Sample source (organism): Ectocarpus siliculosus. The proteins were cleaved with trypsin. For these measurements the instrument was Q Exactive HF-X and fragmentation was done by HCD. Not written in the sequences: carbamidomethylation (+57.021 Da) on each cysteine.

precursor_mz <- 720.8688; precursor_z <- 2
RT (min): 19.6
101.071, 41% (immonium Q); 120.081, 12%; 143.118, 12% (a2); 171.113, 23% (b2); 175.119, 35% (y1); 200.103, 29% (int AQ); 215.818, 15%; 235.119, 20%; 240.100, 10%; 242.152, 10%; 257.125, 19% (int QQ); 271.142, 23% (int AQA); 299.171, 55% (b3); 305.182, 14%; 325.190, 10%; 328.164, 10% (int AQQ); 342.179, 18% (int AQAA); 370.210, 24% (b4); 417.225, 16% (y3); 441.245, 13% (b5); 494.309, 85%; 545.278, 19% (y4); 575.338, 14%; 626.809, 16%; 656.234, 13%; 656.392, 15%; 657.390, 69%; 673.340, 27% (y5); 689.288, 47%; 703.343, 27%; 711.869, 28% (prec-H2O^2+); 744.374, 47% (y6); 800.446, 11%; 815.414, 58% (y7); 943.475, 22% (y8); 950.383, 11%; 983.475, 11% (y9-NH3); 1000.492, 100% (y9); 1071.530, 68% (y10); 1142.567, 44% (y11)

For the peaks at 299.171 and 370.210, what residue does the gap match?
Subtraction gives 71.039, which matches the residue mass of alanine (A) (71.037).

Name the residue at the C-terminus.
R = arginine.

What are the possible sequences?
{"VAQAAGQAAQQNQR": 0.99}

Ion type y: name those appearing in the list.
y1, y3, y4, y5, y6, y7, y8, y9, y10 and y11.

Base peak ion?
The peak at m/z 1000.492 is y9: the last 9 residues (GQAAQQNQR), charge 1+.

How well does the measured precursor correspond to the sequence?
We calculate m/z 720.8687, so the error is +0.1 ppm.

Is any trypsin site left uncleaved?
Zero.